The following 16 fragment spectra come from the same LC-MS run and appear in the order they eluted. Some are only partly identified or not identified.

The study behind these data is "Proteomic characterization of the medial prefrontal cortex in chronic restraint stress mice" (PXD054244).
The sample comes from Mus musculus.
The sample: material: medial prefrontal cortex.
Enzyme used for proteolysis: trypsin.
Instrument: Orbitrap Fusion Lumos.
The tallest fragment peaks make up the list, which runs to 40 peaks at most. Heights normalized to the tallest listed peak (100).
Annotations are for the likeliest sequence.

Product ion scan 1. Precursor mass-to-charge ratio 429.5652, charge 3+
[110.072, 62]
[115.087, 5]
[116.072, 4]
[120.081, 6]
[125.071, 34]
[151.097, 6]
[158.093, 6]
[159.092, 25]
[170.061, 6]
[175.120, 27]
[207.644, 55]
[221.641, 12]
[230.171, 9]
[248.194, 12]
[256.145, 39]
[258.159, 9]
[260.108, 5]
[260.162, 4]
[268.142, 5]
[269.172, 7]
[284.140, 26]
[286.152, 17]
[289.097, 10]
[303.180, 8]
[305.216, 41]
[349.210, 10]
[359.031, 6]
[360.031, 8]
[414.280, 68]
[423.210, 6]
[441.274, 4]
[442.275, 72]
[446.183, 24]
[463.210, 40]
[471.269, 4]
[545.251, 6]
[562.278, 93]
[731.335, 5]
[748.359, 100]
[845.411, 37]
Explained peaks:
- 175.12: y1
- 303.18: y2
- 463.21: y3
- 562.28: y4
- 748.36: y5
- 845.41: y6
- 423.21: y6++
- 442.28: b1
- 221.64: b1++
- 158.09: y1-NH3
- 286.15: y2-NH3
- 446.18: y3-NH3
- 545.25: y4-NH3
- 731.34: y5-NH3
- 414.28: a1
- 256.15: internal PW-CO
- 260.11: internal VC(cam)
- 284.14: internal PW
- 289.10: internal C(cam)Q
- 110.07: immonium H
- 159.09: immonium W
- 305.22: tag ion
Assignment: (tmtpro)-HPWVC(cam)QR - 99%

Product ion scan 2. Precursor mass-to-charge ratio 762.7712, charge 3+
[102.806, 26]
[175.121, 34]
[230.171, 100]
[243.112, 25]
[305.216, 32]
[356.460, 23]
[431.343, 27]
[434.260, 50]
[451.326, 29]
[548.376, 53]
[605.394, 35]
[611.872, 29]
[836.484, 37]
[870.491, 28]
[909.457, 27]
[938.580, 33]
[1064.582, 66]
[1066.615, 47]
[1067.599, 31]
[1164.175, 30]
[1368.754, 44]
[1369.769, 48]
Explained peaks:
- 451.33: y1
- 548.38: y2
- 605.39: y3
- 836.48: y6
- 1064.58: y8
- 870.49: y11++
- 434.26: b1
- 611.87: b5++
- 305.22: tag ion
Assignment: (tmtpro)-ELK(tmtpro)NEPMGSSGPK(tmtpro) - 99%

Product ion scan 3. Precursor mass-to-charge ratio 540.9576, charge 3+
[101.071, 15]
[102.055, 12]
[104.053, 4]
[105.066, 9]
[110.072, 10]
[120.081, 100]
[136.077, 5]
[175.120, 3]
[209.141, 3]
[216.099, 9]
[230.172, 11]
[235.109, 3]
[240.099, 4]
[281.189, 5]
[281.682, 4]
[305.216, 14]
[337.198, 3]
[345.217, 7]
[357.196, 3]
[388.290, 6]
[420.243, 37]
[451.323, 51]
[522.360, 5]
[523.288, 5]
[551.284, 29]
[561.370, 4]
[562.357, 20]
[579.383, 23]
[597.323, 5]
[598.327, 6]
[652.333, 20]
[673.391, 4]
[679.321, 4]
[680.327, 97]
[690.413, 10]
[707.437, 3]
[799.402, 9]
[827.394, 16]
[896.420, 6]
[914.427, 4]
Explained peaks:
- 451.32: y1
- 579.38: y2
- 707.44: y3
- 420.24: b1
- 551.28: b2
- 680.33: b3
- 827.39: b4
- 914.43: b5
- 561.37: y2-H2O
- 562.36: y2-NH3
- 281.68: y2-NH3++
- 690.41: y3-NH3
- 896.42: b5-H2O
- 523.29: a2
- 652.33: a3
- 799.40: a4
- 216.10: internal SQ
- 235.11: internal FS
- 101.07: immonium Q
- 102.06: immonium E
- 104.05: immonium M
- 120.08: immonium F
- 305.22: tag ion
Assignment: (tmtpro)-DMEFSQQK(tmtpro) - 99%

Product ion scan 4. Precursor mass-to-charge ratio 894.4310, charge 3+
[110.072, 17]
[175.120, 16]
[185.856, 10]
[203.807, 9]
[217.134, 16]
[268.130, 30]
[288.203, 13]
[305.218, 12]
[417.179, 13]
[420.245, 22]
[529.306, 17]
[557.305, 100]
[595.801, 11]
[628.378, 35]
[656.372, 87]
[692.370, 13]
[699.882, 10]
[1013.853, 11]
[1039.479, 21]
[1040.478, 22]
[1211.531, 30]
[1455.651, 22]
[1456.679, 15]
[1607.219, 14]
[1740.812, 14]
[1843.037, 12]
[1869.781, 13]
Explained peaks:
- 175.12: y1
- 288.20: y2
- 1039.48: y9
- 1211.53: y11
- 1455.65: y13
- 420.25: b1
- 557.31: b2
- 656.37: b3
- 529.31: a2
- 628.38: a3
- 417.18: internal PFGD
- 110.07: immonium H
- 305.22: tag ion
- 1040.48: y9 13C
Assignment: (tmtpro)-DHVPSTPTSPFGDSMESSTELR - 90%

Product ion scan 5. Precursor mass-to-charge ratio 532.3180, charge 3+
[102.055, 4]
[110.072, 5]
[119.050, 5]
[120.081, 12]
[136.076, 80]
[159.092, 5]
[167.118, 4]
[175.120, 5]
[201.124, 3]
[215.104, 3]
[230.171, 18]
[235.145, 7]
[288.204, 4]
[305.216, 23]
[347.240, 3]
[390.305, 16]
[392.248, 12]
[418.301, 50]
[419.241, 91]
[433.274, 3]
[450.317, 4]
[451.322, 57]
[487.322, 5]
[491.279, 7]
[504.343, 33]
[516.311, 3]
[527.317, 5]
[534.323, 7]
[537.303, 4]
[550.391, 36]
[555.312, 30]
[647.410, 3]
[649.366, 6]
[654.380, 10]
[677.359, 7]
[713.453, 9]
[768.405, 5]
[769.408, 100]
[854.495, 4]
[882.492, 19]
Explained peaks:
- 451.32: y1
- 550.39: y2
- 713.45: y3
- 392.25: b1
- 555.31: b2
- 654.38: b3
- 769.41: b4
- 882.49: b5
- 537.30: b2-H2O
- 527.32: a2
- 854.50: a5
- 215.10: internal VD
- 136.08: immonium Y
- 305.22: tag ion
Assignment: (tmtpro)-SYVDLYVK(tmtpro) - 99%

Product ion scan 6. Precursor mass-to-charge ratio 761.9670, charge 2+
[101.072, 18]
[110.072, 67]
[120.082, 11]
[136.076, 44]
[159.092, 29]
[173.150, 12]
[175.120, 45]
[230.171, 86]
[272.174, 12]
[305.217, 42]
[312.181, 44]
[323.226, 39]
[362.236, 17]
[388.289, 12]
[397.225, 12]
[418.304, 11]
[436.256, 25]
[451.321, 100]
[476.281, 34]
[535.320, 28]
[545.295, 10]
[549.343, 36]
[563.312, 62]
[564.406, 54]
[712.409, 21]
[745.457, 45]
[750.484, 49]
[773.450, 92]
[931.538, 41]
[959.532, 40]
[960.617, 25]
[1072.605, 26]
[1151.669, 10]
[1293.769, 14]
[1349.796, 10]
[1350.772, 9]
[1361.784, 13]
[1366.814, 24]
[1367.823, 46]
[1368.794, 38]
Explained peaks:
- 451.32: y1
- 564.41: y2
- 750.48: y3
- 960.62: y5
- 362.24: b1
- 476.28: b2
- 563.31: b3
- 773.45: b5
- 959.53: b6
- 1072.61: b7
- 545.30: b3-H2O
- 535.32: a3
- 745.46: a5
- 931.54: a6
- 397.23: internal PLW
- 159.09: immonium W
- 305.22: tag ion
Assignment: (tmtpro)-GNSPLWLK(tmtpro) - 99%

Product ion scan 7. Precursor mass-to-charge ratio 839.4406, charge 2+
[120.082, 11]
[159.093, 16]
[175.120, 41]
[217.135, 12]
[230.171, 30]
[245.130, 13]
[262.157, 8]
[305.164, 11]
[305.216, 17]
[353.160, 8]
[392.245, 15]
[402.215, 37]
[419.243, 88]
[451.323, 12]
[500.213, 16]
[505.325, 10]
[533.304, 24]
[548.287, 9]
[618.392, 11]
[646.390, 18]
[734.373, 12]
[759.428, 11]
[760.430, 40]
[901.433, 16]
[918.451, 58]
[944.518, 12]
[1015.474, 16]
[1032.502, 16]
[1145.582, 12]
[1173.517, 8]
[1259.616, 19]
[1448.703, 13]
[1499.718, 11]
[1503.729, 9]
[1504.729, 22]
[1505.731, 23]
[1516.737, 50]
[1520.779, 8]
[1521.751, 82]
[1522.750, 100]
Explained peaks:
- 175.12: y1
- 419.24: y3
- 548.29: y4
- 734.37: y5
- 918.45: y7
- 1032.50: y8
- 1145.58: y9
- 1259.62: y10
- 533.30: b2
- 646.39: b3
- 760.43: b4
- 944.52: b6
- 305.16: y2-NH3
- 402.22: y3-NH3
- 901.43: y7-NH3
- 1015.47: y8-NH3
- 618.39: a3
- 217.14: internal PF-CO
- 245.13: internal PF
- 500.21: internal PSWE
- 120.08: immonium F
- 159.09: immonium W
- 305.22: tag ion
Assignment: (tmtpro)-NNLNPSWEPFR - 99%

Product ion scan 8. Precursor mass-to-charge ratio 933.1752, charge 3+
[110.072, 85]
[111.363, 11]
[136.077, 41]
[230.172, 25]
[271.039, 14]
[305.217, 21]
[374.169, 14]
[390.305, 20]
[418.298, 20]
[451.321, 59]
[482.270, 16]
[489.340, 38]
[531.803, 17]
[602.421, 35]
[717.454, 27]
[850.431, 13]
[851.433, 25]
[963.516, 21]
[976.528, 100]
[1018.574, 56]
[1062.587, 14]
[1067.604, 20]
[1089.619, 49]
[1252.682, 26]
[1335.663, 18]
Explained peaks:
- 451.32: y1
- 1067.60: y7
- 418.30: b1
- 489.34: b2
- 602.42: b3
- 717.45: b4
- 976.53: b7
- 1089.62: b8
- 1252.68: b9
- 390.31: a1
- 110.07: immonium H
- 136.08: immonium Y
- 305.22: tag ion
Assignment: (tmtpro)-LAIDGSDIYIVEHGC(cam)ATNIK(tmtpro) - 90%

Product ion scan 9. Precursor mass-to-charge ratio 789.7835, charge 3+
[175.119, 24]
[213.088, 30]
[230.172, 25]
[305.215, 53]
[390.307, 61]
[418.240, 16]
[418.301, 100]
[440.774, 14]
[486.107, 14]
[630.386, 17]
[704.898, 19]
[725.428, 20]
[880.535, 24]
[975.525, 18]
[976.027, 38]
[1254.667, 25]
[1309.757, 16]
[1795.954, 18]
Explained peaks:
- 175.12: y1
- 880.54: y4
- 440.77: y4++
- 704.90: y9++
- 975.53: y14++
- 418.30: b1
- 630.39: b3
- 390.31: a1
- 213.09: internal PD
- 305.22: tag ion
- 976.03: y14++ 13C
Assignment: (tmtpro)-IPDLTDVNSIDK(tmtpro)WSR - 90%

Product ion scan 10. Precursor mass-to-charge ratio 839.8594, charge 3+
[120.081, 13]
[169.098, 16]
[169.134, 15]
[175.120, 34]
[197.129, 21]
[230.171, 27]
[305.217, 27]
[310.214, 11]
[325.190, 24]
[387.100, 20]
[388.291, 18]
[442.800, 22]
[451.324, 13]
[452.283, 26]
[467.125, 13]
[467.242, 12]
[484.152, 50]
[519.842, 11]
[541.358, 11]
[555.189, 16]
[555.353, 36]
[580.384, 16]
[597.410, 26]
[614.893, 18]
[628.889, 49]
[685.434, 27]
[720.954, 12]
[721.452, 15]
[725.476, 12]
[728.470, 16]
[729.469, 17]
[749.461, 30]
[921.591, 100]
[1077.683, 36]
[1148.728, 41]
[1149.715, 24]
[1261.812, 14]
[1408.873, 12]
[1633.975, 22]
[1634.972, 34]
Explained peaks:
- 175.12: y1
- 597.41: y5
- 725.48: y6
- 921.59: y8
- 1077.68: y10
- 1148.73: y11
- 1261.81: y12
- 1408.87: y13
- 1633.98: y16
- 452.28: b1
- 442.80: b2++
- 519.84: b4++
- 555.35: b5++
- 628.89: b6++
- 685.43: b7++
- 720.95: b8++
- 749.46: b9++
- 580.38: y5-NH3
- 169.13: internal VP-CO
- 197.13: internal VP
- 310.21: internal PVL
- 325.19: internal PVQ
- 120.08: immonium F
- 305.22: tag ion
- 721.45: b8++ 13C
- 1634.97: y16 13C
Assignment: (tmtpro)-FK(tmtpro)PGAFIAGVPVQPVLIR - 99%

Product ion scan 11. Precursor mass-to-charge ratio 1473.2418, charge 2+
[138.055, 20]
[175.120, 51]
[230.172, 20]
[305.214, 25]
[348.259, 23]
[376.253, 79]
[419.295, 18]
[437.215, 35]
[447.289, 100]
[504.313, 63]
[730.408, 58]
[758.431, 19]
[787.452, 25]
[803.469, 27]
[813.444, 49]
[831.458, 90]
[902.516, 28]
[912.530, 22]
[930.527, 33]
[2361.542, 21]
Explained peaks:
- 175.12: y1
- 376.25: b1
- 447.29: b2
- 504.31: b3
- 730.41: b5
- 831.46: b6
- 930.53: b7
- 813.44: b6-H2O
- 348.26: a1
- 419.30: a2
- 305.21: tag ion
Assignment: (tmtpro)-AAGPETVPGEMGTGSSGSGTVLQFFTR - 90%

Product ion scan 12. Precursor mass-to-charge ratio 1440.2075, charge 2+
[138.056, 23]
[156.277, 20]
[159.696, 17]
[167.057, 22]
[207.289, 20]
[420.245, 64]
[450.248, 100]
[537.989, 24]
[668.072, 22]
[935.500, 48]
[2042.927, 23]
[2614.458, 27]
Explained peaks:
- 450.25: y4
- 420.25: b1
- 935.50: b6
- 2042.93: y19-NH3
Assignment: (tmtpro)-DVTSLDWNSEGTLLATGSYDGFAR - 60% / something else - 40%

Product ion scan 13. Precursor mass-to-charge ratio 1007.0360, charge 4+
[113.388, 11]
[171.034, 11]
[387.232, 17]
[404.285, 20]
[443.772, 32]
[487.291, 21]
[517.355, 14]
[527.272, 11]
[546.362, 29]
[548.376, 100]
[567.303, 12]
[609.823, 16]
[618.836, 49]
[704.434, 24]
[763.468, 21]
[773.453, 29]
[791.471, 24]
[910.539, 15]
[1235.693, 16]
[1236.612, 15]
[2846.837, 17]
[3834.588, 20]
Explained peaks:
- 548.38: y2
- 763.47: y4
- 910.54: y5
- 1235.69: y8
- 546.36: b3
- 704.43: b5
- 791.47: b6
- 773.45: b6-H2O
Assignment: (tmtpro)-AAVSASLSNMVLAPTLQSMQQNQDPEVFSQPK(tmtpro) - 60% / something else - 40%

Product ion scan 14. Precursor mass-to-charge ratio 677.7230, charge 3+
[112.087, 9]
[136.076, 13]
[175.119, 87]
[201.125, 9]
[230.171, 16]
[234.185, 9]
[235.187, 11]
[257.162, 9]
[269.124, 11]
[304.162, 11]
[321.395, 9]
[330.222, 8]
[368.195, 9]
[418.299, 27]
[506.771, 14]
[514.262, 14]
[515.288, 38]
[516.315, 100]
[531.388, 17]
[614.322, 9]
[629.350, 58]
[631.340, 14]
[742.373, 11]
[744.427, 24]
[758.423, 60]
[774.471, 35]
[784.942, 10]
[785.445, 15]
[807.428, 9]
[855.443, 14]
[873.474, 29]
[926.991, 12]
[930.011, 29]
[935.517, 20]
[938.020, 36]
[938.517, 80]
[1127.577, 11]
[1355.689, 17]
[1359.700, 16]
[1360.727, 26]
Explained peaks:
- 175.12: y1
- 304.16: y2
- 516.32: y4
- 631.34: y5
- 744.43: y6
- 873.47: y7
- 515.29: y8++
- 629.35: y10++
- 807.43: y13++
- 418.30: b1
- 531.39: b2
- 774.47: b4
- 758.42: b10++
- 614.32: y5-NH3
- 506.77: y8-NH3++
- 1127.58: y9-NH3
- 1355.69: y11-NH3
- 742.37: y12-NH3++
- 514.26: internal IDRE
- 112.09: immonium R-NH3
Assignment: (tmtpro)-ILQDIDRELDLVER - 99%

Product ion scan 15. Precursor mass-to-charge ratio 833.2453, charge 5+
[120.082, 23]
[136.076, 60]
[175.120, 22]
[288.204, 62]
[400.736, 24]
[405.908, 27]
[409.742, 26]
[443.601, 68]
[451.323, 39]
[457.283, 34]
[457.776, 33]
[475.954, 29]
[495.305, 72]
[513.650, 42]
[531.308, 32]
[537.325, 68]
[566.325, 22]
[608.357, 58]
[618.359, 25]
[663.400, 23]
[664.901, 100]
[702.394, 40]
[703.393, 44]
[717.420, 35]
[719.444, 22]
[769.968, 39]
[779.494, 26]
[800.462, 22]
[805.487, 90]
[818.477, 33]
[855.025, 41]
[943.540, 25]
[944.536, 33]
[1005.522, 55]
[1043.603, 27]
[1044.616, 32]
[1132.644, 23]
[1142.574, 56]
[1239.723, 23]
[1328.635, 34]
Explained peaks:
- 175.12: y1
- 288.20: y2
- 1005.52: y10
- 1142.57: y11
- 1328.64: y12
- 495.31: b3++
- 608.36: b5++
- 405.91: b5+++
- 664.90: b6++
- 443.60: b6+++
- 475.95: b7+++
- 769.97: b8++
- 513.65: b8+++
- 805.49: b9++
- 537.33: b9+++
- 855.03: b10++
- 120.08: immonium F
- 136.08: immonium Y
Assignment: (tmtpro)-DK(tmtpro)HPELPLAVYQVSGEFAMLWHGAQAGAFDLR - 90%

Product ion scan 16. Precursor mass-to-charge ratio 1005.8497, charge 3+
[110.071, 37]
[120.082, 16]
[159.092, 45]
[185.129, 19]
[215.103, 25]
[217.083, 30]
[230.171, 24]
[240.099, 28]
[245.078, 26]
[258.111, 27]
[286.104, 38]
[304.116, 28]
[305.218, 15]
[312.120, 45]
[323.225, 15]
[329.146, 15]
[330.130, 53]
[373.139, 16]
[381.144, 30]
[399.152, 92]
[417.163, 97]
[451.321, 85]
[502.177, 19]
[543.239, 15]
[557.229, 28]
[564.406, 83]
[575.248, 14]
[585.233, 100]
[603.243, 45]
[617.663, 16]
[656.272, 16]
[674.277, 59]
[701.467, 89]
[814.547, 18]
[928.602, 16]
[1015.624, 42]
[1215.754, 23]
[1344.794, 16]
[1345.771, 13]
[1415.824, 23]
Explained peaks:
- 451.32: y1
- 564.41: y2
- 701.47: y3
- 814.55: y4
- 928.60: y5
- 1015.62: y6
- 1215.75: y8
- 1344.79: y9
- 1415.82: y10
- 215.10: b2
- 330.13: b3
- 417.16: b4
- 603.24: b5
- 674.28: b6
- 312.12: b3-H2O
- 399.15: b4-H2O
- 585.23: b5-H2O
- 656.27: b6-H2O
- 575.25: a5
- 185.13: internal AL
- 217.08: internal TD
- 240.10: internal EQ-H2O
- 245.08: internal DE
- 258.11: internal EQ
- 286.10: internal TDS-H2O
- 304.12: internal TDS
- 329.15: internal QEA
- 373.14: internal DEQ
- 502.18: internal DEQE
- 110.07: immonium H
- 159.09: immonium W
- 305.22: tag ion
Assignment: (ac)-ATDSWALAVDEQEAAAESLSNLHLK(tmtpro) - 99%